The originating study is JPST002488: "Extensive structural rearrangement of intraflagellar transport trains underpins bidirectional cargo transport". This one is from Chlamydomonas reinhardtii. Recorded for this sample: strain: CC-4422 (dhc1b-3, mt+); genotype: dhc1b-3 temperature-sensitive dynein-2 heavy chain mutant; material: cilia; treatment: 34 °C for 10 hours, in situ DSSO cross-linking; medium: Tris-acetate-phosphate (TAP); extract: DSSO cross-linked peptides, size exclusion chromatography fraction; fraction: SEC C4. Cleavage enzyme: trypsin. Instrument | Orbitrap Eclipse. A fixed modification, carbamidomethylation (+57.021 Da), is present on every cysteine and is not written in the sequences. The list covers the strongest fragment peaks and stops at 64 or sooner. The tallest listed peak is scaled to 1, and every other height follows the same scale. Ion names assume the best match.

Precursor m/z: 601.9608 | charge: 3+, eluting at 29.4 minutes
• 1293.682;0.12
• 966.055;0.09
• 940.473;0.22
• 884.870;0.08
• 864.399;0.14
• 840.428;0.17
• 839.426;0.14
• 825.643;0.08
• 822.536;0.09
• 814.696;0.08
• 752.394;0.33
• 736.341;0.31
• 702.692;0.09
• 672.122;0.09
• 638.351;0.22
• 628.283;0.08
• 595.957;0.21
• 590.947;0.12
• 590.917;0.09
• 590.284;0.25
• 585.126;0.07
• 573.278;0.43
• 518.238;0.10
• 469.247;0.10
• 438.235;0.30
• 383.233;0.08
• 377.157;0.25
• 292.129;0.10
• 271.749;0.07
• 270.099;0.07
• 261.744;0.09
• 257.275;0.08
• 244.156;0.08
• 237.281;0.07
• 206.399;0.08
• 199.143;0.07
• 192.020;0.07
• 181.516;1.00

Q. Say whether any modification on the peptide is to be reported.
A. Yes, the peptide bears cyclisation to pyroglutamate on the N-terminus.

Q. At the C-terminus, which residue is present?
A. K, that is, lysine.

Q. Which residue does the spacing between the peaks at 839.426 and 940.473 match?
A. Gap of 101.047 observed, consistent with residue mass 101.048 for threonine (T).

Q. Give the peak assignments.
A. [(438.235, "y4"), (638.351, "y6 +SI"), (752.394, "y7 +N"), (839.426, "y8 +S"), (940.473, "y9 +T"), (377.157, "b3 +(pyro)-QQH"), (573.278, "b5 +PV"), (736.341, "b6 +Y"), (864.399, "b7 +Q"), (595.957, "parent-H2O+++"), (292.129, "YQ internal")]

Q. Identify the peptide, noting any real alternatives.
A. (pyro)-QQHPVYQTSNSIYGAK, 0.99

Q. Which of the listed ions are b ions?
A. b3, b5, b6 and b7.

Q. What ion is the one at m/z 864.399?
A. m/z 864.399 is identified as b7, representing the first 7 residues (QQHPVYQ), charge 1+.